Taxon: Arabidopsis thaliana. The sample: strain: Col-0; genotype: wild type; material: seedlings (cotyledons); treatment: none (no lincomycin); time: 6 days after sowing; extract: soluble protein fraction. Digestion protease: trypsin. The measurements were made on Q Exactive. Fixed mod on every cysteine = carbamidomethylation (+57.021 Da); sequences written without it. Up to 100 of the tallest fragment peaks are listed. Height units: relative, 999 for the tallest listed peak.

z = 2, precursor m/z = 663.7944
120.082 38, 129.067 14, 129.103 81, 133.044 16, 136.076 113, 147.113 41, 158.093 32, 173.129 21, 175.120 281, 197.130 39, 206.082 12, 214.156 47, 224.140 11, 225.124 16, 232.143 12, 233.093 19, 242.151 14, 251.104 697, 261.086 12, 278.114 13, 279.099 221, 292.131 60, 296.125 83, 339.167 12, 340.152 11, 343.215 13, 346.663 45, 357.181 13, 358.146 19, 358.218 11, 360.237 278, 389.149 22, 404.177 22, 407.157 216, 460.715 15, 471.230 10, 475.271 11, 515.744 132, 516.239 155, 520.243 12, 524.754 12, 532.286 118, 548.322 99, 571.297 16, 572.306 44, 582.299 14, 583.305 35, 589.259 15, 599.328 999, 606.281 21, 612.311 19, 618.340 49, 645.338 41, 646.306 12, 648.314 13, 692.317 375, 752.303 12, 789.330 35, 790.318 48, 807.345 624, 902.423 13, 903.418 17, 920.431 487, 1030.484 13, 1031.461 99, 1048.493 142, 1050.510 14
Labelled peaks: y_1 (175.120), y_3 (360.237), y_5 (532.286), y_6 (692.317), y_6++ (346.663), y_7 (807.345), y_7++ (404.177), y_8 (920.431), y_8++ (460.715), y_9 (1048.493), y_9++ (524.754), y_10++ (606.281), b_2 (279.099), b_3 (407.157), b_4 (520.243), y_1-NH3 (158.093), y_3-NH3 (343.215), y_7-H2O (789.330), y_7-NH3 (790.318), y_8-H2O (902.423), y_9-H2O (1030.484), y_9-NH3 (1031.461), y_9-H2O++ (515.744), y_9-NH3++ (516.239), b_2-H2O (261.086), b_3-H2O (389.149), a_2 (251.104), int QI-CO (214.156), int QI (242.151), int YQ (292.131), int QID (357.181), imm(C(cam)) (133.044), imm(Y) (136.076)
Match: DYQIDCGDGKR
Posterior probability: 99%
Lower-ranked matches: -
Modified residues: only the fixed ones; Formula: C53H83N17O21S; Calculated mass: 1325.5670 Da; Mass error: +5.4 ppm; Intensity explained: 70%; Backbone bonds with an ion: 8 of 10; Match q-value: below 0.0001; Neutral mass: 1325.574 Da; Stretches of unproven order: G7-D8, G9-K10